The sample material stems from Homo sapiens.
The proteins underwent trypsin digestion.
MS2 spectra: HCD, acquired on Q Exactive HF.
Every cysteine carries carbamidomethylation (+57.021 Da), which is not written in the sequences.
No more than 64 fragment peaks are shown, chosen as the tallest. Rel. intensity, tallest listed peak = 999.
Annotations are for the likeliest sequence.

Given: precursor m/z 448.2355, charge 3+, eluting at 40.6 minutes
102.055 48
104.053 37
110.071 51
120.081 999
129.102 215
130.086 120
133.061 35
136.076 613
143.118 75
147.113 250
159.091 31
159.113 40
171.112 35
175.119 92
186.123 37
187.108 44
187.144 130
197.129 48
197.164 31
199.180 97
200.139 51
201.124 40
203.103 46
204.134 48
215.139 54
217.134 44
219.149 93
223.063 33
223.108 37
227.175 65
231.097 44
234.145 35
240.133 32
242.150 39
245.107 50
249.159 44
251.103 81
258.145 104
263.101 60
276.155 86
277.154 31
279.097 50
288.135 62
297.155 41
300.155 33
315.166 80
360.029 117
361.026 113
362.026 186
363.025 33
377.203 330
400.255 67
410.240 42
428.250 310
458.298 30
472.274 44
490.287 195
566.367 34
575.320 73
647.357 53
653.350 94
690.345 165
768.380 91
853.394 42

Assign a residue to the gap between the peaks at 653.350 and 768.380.
Spacing 115.030 -> aspartate (D), residue mass 115.027.

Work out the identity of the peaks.
120.081 [imm(F)] | 136.076 [imm(Y)] | 377.203 [y3] | 428.250 [b4] | 147.113 [y1] | 129.102 [y1-H2O] | 490.287 [y4] | 690.345 [b6] | 187.144 [LT-CO internal] | 130.086 [y1-NH3] | 258.145 [y2-H2O] | 653.350 [y5] | 768.380 [y6] | 276.155 [y2] | 251.103 [DY-CO internal] | 315.166 [b3] | 575.320 [b5] | 400.255 [a4] | 263.101 [FD internal] | 215.139 [LT internal] | 279.097 [DY internal] | 197.129 [LT-H2O internal] | 102.055 [imm(E)] | 203.103 [TE-CO internal] | 472.274 [y4-H2O] | 249.159 [YL-CO internal] | 231.097 [TE internal] | 410.240 [b4-H2O] | 297.155 [b3-H2O] | 186.123 [b2] | 300.155 [GEL internal] | 277.154 [YL internal]

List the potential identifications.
{"KGELFDYLTEK": "99%"}